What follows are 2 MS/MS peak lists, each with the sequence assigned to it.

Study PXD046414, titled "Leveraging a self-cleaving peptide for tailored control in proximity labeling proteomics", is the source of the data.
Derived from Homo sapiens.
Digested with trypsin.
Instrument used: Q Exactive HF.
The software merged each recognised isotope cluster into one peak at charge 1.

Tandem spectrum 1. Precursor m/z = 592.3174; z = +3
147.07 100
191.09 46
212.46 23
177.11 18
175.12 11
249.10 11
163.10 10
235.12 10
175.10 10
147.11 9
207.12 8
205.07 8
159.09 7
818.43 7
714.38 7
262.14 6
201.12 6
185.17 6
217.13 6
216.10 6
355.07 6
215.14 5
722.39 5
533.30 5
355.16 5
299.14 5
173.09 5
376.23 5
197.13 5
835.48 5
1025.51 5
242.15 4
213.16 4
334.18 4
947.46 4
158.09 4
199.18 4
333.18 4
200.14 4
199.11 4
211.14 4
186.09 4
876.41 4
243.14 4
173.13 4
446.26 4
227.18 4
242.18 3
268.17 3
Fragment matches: 147.11 [y1], 262.14 [y2], 333.18 [y3], 446.26 [y4], 533.30 [y5], 818.43 [y8], 947.46 [y9], 200.14 [b2], 714.38 [b7]
Best hit: AKLDSAQLEGDLSLADK via the M+1 peak
Certainty: fairly high

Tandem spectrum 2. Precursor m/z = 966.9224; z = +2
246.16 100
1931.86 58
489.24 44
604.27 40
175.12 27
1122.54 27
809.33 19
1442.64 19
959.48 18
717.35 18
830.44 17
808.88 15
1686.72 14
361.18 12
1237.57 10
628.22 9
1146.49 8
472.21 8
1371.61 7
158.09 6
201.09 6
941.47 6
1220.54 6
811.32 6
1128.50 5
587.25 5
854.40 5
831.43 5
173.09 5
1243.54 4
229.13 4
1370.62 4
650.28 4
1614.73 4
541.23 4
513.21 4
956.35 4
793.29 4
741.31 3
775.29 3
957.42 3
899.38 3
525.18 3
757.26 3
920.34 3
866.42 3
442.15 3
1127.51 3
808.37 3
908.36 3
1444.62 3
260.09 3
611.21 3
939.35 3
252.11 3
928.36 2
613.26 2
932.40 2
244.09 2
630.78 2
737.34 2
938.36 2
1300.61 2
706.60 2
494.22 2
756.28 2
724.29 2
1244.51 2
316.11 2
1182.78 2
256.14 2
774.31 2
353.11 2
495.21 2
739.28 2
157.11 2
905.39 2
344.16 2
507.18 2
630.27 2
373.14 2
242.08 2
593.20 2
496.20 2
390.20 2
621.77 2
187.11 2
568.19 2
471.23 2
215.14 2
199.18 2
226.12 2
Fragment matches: 175.12 [y1], 246.16 [y2], 361.18 [y3], 489.24 [y4], 604.27 [y5], 717.35 [y6], 830.44 [y7], 959.48 [y8], 1122.54 [y9], 737.34 [y12(2+)], 201.09 [b2], 316.11 [b3], 373.14 [b4], 157.11 [y1-H2O], 158.09 [y1-NH3], 229.13 [y2-NH3], 344.16 [y3-NH3], 471.23 [y4-H2O], 472.21 [y4-NH3], 941.47 [y8-H2O], 442.15 [b5-H2O], 541.23 [b6-H2O], 793.29 [b8-H2O], 956.35 [b9-H2O], 173.09 [a2], 187.11 [int. SV], 242.08 [int. DGS-H2O], 244.09 [int. DQ], 260.09 [int. DGS]
Best hit: AEDGSVIDYELIDQDAR, carrying an aluminium ion in place of three protons (+23.958 Da) at an undetermined site
Certainty: fairly high